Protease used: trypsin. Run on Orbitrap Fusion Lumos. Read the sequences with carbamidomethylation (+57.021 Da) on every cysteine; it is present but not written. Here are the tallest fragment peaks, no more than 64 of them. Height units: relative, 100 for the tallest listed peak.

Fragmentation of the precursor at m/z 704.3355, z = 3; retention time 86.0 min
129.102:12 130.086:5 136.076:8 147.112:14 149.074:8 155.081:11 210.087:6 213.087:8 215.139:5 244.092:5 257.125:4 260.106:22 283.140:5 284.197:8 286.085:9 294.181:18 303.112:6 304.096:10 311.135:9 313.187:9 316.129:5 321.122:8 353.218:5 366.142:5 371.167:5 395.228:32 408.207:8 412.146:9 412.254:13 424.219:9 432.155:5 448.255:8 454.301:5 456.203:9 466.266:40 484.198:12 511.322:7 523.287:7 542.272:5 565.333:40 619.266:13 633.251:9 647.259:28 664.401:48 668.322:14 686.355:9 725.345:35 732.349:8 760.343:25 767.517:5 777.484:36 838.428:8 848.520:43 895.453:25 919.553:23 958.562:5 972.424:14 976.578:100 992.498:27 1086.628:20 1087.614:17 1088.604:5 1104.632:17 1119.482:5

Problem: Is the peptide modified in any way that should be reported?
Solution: No.

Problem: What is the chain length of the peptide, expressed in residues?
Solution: The peptide is 20 residues long.

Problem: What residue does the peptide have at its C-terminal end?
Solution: Lysine, symbol K.

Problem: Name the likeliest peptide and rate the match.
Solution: SMAGHYIPDFPGIGPYSSSK, high

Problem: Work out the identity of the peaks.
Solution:
147.112 y1
408.207 y4
668.322 y6
725.345 y7
838.428 y8
895.453 y9
992.498 y10
484.198 b5
647.259 b6
760.343 b7
972.424 b9
1119.482 b10
129.102 y1-H2O
130.086 y1-NH3
456.203 a5
619.266 a6
732.349 a7
260.106 internal MAG
136.076 immonium Y